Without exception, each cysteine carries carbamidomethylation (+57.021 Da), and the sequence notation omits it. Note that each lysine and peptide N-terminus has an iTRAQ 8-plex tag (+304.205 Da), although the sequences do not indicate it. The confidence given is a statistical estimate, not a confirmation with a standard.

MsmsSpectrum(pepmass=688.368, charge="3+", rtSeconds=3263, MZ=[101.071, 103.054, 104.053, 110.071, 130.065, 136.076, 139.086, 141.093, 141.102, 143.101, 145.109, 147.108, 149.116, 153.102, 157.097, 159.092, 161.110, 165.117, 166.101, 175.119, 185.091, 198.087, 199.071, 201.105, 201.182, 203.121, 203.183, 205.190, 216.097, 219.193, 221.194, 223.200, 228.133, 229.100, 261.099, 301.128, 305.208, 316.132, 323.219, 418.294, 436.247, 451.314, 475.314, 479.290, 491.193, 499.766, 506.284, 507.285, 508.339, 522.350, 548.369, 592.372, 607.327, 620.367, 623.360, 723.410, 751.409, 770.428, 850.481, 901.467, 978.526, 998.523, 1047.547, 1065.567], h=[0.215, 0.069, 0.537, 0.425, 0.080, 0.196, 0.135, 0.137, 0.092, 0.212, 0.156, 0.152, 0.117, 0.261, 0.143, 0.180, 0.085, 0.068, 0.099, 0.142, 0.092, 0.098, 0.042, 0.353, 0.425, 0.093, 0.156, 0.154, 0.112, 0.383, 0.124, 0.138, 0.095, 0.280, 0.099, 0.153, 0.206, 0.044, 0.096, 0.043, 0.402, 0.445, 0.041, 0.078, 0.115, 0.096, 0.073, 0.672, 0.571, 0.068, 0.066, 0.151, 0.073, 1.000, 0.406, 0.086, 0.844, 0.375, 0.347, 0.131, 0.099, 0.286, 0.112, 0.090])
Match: MAIMVQSPMFDGK (high)
Matched intensity: 64% | Bond coverage: 12 of 12 | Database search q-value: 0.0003 | Stretches of unproven order: none
Marked peaks:
101.071 imm Q
104.053 imm M
157.097 internal SP-CO
185.091 internal SP
198.087 internal QS-H2O
201.105 internal PM-CO
216.097 internal QS
228.133 internal VQ
229.100 internal PM
305.208 cleaved tag
316.132 internal SPM
436.247 b1
451.314 y1
479.290 a2
491.193 internal PMFD
499.766 y6++
507.285 b2
508.339 y2
592.372 a3
620.367 b3
623.360 y3
723.410 a4
751.409 b4
770.428 y4
850.481 b5
901.467 y5
978.526 b6
998.523 y6
1047.547 b7-H2O
1065.567 b7

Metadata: Digestion: trypsin. The instrument used was Q Exactive.